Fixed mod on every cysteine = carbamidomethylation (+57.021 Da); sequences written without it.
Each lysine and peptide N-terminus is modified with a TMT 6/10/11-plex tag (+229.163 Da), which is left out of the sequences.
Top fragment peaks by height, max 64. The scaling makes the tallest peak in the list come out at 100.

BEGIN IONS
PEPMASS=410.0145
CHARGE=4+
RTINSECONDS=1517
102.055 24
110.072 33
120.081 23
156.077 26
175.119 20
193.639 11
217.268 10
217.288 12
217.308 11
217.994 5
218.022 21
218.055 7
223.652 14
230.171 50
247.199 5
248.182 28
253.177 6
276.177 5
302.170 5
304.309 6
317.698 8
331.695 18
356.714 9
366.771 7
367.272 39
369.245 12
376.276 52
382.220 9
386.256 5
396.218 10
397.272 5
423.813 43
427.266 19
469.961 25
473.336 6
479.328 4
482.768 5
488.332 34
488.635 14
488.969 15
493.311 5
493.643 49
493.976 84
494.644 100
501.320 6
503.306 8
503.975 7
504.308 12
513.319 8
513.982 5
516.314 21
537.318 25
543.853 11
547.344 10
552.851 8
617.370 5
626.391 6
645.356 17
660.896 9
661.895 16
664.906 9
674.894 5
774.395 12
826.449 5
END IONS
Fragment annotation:
376.276: y1
367.272: y2(2+)
423.813: y3(2+)
488.332: y4(2+)
552.851: y5(2+)
626.391: y6(2+)
193.639: b1(2+)
331.695: b3(2+)
396.218: b4(2+)
479.328: y4-H2O(2+)
543.853: y5-H2O(2+)
516.314: b2-NH3
645.356: b3-NH3
774.395: b4-NH3
102.055: imm. E
120.081: imm. F
230.171: intact tag
Possible identities:
1. RFEELKK 0.99
Intensity explained: 35%
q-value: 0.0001
Observed mass: 1636.029 Da
Order not shown by the fragments: none

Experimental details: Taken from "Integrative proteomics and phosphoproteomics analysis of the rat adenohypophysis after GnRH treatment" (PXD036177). The origin of the sample is Rattus norvegicus. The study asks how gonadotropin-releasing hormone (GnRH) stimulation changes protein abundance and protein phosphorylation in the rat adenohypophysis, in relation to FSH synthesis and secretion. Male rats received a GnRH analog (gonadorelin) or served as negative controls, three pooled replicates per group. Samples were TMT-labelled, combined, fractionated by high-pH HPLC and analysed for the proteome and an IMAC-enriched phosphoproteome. Recorded for this sample: material: adenohypophysis; multiplexed conditions: negative control and GnRH (gonadorelin) treated. Peptides were produced with trypsin as the protease. Acquisition details: instrument Q Exactive HF, fragmentation HCD.